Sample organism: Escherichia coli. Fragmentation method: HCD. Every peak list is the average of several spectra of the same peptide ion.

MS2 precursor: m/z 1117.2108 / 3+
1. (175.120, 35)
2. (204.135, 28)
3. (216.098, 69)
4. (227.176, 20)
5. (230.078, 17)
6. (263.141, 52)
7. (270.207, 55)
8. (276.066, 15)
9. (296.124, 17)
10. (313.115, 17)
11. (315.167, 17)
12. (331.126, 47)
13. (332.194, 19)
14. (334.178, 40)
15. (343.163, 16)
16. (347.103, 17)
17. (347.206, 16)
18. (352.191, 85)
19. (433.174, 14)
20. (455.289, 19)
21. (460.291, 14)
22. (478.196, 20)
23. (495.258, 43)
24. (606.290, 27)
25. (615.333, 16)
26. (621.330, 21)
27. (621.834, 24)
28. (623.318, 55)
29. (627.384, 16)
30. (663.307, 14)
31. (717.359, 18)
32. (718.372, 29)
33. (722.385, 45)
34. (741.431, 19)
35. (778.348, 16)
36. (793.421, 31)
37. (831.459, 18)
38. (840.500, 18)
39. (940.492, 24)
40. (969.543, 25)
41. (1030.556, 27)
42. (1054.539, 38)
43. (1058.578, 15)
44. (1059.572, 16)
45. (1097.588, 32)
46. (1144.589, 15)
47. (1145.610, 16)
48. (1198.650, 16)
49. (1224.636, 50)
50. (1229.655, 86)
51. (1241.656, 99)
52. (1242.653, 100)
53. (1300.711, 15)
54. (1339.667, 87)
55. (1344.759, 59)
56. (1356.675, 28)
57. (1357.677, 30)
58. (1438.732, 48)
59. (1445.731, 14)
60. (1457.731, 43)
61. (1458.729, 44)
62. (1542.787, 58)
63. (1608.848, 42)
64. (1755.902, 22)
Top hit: LLLDLFN(deam)TQIEMC(cam)DALTDPN(deam)AQLEELATR
Est. probability: 0.90
Formula: C144H233N35O52S2 | Share of listed intensity explained: 27% | Source protein: D-cysteine desulfhydrase (dcyD, P76316) | Position in protein: 117-145 | Taxon: Escherichia coli | Order not shown by the fragments: L3-D4, L5-Q9, I10-L16, A21-Q22, A27-T28
Marked peaks:
175.12	y1
227.18	b2
347.10	internal C(cam)DA
347.21	y3
455.29	b4
460.29	y4
621.83	y11++
718.37	y6
831.46	y7
1030.56	y9
1059.57	b9
1145.61	y10
1224.64	y11-H2O
1242.65	y11
1339.67	y12-H2O
1357.68	y12
1458.73	y13